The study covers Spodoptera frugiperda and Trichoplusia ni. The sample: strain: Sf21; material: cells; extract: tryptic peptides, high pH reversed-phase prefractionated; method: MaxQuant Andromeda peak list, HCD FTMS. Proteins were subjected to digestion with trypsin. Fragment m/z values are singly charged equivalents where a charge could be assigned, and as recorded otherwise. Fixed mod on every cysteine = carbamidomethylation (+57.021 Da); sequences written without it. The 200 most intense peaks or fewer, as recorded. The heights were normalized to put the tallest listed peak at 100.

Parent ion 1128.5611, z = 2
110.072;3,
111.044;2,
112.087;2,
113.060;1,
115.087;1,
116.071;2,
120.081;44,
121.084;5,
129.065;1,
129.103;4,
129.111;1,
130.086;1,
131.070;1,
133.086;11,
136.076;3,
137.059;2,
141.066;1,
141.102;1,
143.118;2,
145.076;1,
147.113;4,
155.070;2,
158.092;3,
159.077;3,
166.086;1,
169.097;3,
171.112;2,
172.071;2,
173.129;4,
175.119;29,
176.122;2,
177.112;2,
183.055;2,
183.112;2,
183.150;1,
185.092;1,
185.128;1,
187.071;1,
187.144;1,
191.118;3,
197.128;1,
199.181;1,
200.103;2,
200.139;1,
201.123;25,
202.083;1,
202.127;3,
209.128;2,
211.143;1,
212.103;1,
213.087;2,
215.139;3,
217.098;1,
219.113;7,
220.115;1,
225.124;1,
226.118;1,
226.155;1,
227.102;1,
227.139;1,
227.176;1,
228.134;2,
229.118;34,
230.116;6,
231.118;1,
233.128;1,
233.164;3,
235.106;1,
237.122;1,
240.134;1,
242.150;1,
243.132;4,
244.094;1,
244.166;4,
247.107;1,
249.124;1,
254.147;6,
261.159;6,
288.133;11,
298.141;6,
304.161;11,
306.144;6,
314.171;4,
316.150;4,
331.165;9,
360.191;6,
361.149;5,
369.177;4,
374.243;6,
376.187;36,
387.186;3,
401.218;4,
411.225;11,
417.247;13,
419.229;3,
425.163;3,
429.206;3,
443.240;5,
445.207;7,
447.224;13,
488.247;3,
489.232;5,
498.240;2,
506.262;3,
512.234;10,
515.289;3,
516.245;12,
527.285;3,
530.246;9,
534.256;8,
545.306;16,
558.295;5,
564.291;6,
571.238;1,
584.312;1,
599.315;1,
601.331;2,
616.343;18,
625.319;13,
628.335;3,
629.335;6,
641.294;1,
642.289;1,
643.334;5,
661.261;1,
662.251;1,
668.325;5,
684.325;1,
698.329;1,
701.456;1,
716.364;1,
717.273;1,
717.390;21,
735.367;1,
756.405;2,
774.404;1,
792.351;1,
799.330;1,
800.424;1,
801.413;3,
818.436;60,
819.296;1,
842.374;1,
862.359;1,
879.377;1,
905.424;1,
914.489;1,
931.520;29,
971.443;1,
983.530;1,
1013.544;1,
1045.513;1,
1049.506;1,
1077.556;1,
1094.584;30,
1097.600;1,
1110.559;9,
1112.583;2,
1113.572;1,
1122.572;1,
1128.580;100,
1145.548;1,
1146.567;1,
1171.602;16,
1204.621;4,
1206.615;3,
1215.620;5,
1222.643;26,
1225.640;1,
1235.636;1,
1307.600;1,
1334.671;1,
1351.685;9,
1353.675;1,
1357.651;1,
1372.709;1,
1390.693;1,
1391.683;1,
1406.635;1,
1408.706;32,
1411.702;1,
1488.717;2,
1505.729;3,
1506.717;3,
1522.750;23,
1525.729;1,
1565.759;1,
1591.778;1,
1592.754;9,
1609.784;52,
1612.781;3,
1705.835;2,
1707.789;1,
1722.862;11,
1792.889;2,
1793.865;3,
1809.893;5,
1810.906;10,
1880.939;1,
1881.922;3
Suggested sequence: DLFASLSNGEQYITTAQLER
Certainty: 99%
Mods: none; Theoretical neutral mass: 2255.1070 Da; Precursor error: +0.3 ppm; Order taken from the database: D1-L2
Identified fragments: 175.119 -> y(1) | 304.161 -> y(2) | 417.247 -> y(3) | 545.306 -> y(4) | 616.343 -> y(5) | 717.390 -> y(6) | 818.436 -> y(7) | 931.520 -> y(8) | 1094.584 -> y(9) | 1222.643 -> y(10) | 1351.685 -> y(11) | 1408.706 -> y(12) | 1522.750 -> y(13) | 1609.784 -> y(14) | 1722.862 -> y(15) | 1809.893 -> y(16) | 1880.939 -> y(17) | 229.118 -> b(2) | 376.187 -> b(3) | 447.224 -> b(4) | 534.256 -> b(5) | 158.092 -> y(1)-NH3 | 599.315 -> y(5)-NH3 | 800.424 -> y(7)-H2O | 801.413 -> y(7)-NH3 | 914.489 -> y(8)-NH3 | 1077.556 -> y(9)-NH3 | 1390.693 -> y(12)-H2O | 1391.683 -> y(12)-NH3 | 1505.729 -> y(13)-NH3 | 1591.778 -> y(14)-H2O | 1592.754 -> y(14)-NH3 | 1705.835 -> y(15)-NH3 | 516.245 -> b(5)-H2O | 629.335 -> b(6)-H2O | 716.364 -> b(7)-H2O | 1307.600 -> b(12)-H2O | 201.123 -> a(2) | 419.229 -> a(4) | 506.262 -> a(5) | 141.066 -> int AS-H2O | 159.077 -> int AS | 172.071 -> int NG | 187.071 -> int GE | 187.144 -> int IT-CO | 191.118 -> int FA-CO | 197.128 -> int IT-H2O | 200.103 -> int AQ | 202.083 -> int SN | 215.139 -> int IT | 219.113 -> int FA | 225.124 -> int LE-H2O | 233.164 -> int LF-CO | 242.150 -> int QL | 243.132 -> int LE | 261.159 -> int LF | 288.133 -> int FAS-H2O | 306.144 -> int FAS | 112.087 -> imm(R-NH3) | 120.081 -> imm(F) | 136.076 -> imm(Y) | 121.084 -> imm(F) isotope | 176.122 -> y(1) isotope | 202.127 -> a(2) isotope | 220.115 -> int FA isotope | 1810.906 -> y(16) isotope